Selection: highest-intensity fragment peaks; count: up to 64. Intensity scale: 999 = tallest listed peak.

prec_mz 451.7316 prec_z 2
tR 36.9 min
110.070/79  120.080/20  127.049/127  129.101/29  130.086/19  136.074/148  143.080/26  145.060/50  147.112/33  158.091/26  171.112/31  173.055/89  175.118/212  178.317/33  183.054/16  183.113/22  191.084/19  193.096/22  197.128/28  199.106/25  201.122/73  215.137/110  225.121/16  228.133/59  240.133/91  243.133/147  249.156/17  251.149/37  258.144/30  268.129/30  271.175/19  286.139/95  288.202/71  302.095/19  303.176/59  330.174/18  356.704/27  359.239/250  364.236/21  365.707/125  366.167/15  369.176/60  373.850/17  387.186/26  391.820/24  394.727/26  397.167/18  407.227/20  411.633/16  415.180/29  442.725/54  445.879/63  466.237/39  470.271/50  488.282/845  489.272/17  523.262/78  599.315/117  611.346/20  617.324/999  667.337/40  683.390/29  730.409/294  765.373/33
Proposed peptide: GDLEEAIR
ID confidence: 99%
Modifications: none
Formula: C37H63N11O15
Monoisotopic mass: 901.4505 Da
Precursor mass error: -2.1 ppm
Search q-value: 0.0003
Order not shown by the fragments: G1-D2
Ions assigned: 145.060 = a_2; 158.091 = y_1-NH3; 173.055 = b_2; 175.118 = y_1; 215.137 = internal-LE-CO; 225.121 = internal-LE-H2O; 243.133 = internal-LE; 258.144 = a_3; 268.129 = b_3-H2O; 271.175 = y_2-NH3; 286.139 = b_3; 288.202 = y_2; 356.704 = y_6-H2O²⁺; 359.239 = y_3; 365.707 = y_6²⁺; 387.186 = a_4; 397.167 = b_4-H2O; 415.180 = b_4; 442.725 = parent-H2O²⁺; 470.271 = y_4-H2O; 488.282 = y_4; 599.315 = y_5-H2O; 617.324 = y_5; 730.409 = y_6

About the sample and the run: Species listed for the study: Yarrowia lipolytica and Rhodotorula toruloides. Recorded for this sample: strain: IFO0880; material: cells; method: label-free data-dependent acquisition, Orbitrap Fusion Lumos. Enzyme: trypsin. Fragmentation: HCD.